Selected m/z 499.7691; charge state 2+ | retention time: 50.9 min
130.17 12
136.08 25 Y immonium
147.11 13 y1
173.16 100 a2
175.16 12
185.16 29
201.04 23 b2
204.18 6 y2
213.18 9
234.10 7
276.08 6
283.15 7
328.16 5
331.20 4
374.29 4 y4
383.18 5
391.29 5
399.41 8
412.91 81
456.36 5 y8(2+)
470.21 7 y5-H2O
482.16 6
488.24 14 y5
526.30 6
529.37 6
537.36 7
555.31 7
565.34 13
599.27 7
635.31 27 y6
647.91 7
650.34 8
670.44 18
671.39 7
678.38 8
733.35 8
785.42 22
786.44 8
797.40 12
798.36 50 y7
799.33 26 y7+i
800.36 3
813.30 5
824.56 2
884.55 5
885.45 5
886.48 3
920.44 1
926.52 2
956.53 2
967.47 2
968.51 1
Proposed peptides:
1. SLYFNGLGK: firm, 99%
Calculated mass: 997.5233 Da
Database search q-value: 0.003
Protein match: Reelin (Reln, Q60841)
Organism: Mus musculus
Neutral mass: 997.524 Da
Residues whose order the peaks leave open: G6-L7

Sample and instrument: The sample derives from Mus musculus. Conditions of this sample: strain: Swiss; material: brain synaptic membrane fraction; time: postnatal day 15. Cleaved with trypsin. Acquired on Orbitrap Fusion with HCD. MS2 resolution: low (0.5 m/z tolerance).